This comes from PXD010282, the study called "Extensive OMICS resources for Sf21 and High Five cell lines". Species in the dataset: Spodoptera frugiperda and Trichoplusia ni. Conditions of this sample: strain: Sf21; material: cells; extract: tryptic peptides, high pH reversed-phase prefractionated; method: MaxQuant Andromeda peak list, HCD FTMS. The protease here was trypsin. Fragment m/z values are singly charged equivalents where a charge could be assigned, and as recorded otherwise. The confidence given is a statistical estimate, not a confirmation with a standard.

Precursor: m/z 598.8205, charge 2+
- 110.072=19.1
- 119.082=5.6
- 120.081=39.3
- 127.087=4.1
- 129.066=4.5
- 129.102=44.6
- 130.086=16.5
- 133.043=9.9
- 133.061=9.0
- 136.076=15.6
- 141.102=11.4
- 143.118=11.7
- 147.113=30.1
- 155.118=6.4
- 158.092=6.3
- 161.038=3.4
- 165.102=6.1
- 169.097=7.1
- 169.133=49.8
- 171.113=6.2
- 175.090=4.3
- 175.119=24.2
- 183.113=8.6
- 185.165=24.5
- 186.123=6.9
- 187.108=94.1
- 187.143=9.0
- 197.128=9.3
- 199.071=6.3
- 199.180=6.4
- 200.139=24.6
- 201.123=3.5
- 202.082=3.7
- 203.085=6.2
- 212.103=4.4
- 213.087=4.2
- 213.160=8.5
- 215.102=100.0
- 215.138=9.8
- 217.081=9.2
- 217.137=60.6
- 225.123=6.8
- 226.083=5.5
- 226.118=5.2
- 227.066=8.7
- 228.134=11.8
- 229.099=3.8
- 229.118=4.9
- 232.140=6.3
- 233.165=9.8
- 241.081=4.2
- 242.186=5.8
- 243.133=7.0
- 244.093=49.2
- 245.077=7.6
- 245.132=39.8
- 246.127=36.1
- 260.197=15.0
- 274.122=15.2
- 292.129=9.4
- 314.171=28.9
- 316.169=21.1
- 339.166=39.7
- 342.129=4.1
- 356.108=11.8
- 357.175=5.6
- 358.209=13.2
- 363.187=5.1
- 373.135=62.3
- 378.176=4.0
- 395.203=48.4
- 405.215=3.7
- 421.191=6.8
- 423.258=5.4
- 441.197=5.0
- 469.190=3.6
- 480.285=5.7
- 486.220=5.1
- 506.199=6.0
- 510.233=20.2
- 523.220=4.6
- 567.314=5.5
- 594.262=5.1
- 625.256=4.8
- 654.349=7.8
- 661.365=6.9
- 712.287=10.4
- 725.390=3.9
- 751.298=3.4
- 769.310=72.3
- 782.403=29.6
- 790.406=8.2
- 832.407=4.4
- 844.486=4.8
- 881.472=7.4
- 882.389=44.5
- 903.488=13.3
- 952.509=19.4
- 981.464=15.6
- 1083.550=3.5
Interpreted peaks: 147.113 -> y1 +K, 260.197 -> y2 +I, 423.258 -> y3 +Y, 480.285 -> y4 +G, 567.314 -> y5 +S, 654.349 -> y6 +S, 725.390 -> y7 +A, 782.403 -> y8 +G, 881.472 -> y9 +V, 952.509 -> y10 +A, 1083.550 -> y11 +M, 245.132 -> b2 +IM, 316.169 -> b3 +A, 129.102 -> y1-H2O, 130.086 -> y1-NH3, 242.186 -> y2-H2O, 217.137 -> a2, 136.076 -> imm Y
Suggested sequence: IMAVGASSGYIK [firm, 99%]
Modifications: none
Calculated mass: 1195.6271 Da
Precursor error: -0.5 ppm
Intensity explained: 22%
Cleavages seen: 11 of 11
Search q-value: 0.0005
Neutral mass: 1195.626 Da